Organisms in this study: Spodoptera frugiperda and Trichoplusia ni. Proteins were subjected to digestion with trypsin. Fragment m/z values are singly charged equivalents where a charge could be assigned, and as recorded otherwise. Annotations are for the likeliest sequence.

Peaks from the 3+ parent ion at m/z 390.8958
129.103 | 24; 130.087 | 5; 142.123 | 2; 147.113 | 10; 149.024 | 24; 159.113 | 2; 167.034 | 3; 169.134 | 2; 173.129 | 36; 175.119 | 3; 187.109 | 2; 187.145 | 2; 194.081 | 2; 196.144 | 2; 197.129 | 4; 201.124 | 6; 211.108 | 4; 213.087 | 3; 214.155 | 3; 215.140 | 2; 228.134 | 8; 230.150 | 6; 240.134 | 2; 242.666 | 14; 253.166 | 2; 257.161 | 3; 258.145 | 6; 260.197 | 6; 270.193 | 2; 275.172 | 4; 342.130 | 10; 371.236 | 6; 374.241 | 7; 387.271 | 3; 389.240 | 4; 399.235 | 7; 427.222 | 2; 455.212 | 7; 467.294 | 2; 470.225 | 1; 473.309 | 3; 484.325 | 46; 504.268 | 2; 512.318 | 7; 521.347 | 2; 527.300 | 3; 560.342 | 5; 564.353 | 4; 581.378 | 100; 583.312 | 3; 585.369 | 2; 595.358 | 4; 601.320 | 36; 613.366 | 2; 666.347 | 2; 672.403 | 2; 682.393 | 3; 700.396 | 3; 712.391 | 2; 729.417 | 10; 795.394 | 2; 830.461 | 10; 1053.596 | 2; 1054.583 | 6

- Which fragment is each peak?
  147.113: y1 +K; 260.197: y2 +L; 389.240: y3 +E; 504.268: y4 +D; 601.320: y5 +P; 729.417: y6 +K; 830.461: y7 +T; 228.134: b2 +VQ; 129.103: y1-H2O; 130.087: y1-NH3; 583.312: y5-H2O; 712.391: y6-NH3; 1053.596: y9-H2O; 1054.583: y9-NH3; 527.300: y9-H2O++; 211.108: b2-NH3; 342.130: int. PDE; 455.212: int. PDEL; 470.225: int. KPDE

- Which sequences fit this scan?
  VQLTKPDELK (very strong, 99%)

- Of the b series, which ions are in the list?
  b2.

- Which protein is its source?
  Glycine cleavage system H protein (LOC113497827, A0A7E5VYH4, Trichoplusia ni), residues 137 to 146.

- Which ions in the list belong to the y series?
  y1, y2, y3, y4, y5, y6 and y7.

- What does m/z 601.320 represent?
  m/z 601.320 corresponds to y5, i.e. the last 5 residues (PDELK), charge 1+.